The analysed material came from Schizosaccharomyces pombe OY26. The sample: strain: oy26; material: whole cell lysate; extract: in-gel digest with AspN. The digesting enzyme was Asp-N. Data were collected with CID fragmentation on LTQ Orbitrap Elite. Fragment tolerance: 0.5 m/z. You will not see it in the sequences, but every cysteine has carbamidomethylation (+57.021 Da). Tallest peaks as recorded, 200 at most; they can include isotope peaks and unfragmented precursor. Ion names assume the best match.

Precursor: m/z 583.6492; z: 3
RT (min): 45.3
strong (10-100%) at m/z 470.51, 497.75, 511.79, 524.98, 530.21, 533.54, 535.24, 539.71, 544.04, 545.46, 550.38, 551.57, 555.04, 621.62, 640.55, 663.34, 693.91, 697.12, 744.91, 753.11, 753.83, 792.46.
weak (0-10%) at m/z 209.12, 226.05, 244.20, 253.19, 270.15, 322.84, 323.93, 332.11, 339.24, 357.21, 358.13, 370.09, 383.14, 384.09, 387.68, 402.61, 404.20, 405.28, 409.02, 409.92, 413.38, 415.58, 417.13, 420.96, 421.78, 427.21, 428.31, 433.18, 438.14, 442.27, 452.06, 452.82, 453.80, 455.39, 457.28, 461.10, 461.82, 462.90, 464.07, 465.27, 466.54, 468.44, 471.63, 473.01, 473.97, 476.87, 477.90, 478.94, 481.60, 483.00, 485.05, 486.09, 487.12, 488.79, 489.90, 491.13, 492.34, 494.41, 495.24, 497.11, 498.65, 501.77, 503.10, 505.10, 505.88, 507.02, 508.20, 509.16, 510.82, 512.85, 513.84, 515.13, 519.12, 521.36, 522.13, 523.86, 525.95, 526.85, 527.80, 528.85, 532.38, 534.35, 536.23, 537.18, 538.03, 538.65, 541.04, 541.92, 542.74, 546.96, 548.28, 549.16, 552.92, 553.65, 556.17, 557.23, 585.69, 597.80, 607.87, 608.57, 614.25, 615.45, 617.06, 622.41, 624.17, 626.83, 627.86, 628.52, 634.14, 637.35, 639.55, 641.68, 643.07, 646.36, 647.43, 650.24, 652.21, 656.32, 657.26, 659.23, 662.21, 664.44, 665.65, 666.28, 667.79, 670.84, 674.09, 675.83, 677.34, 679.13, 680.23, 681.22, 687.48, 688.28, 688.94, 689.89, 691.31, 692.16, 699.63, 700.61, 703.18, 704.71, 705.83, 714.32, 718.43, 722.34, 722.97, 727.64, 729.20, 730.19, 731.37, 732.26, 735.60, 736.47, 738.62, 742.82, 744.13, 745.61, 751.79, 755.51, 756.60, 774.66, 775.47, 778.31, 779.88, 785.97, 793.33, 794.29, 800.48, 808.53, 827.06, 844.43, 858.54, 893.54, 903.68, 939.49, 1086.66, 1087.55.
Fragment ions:
404.20 y3
535.24 y4
663.34 y5
792.46 y6
893.54 y7
497.75 y8^2+
640.55 y10^2+
697.12 y11^2+
753.83 y12^2+
545.46 y13^3+
244.20 b2
357.21 b3
755.51 b6
1086.66 b9
544.04 b9^2+
470.51 b8-H2O^2+ or b4
539.71 y13-H2O^3+ or y13-NH3^3+
405.28 y3 13C
536.23 y4 13C
793.33 y6 13C
Call: DKLLRETTEKMRQT (99%)
Error: +0.4 ppm
Protein match: Tropomyosin (cdc8, Q02088)
Position in protein: 99-112
Taxon: Schizosaccharomyces pombe
Measured neutral mass: 1747.926 Da
Order taken from the database: R5-E6, R12-T14